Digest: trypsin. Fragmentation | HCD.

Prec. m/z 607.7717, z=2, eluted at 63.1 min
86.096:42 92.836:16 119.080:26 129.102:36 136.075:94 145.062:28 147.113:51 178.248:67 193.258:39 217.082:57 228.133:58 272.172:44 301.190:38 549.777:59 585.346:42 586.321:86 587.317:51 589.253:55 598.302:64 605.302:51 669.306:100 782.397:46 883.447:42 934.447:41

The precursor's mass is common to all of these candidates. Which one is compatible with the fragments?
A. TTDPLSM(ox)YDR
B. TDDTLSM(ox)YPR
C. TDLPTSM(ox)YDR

(B)
Looking at matched b and y ions, we get 0 for A, 5 for B and 1 for C.

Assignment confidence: secure, 99%
Identified fragments:
86.096: L/I immonium
136.075: Y immonium
217.082: b2
272.172: y2
669.306: y5
782.397: y6
883.447: y7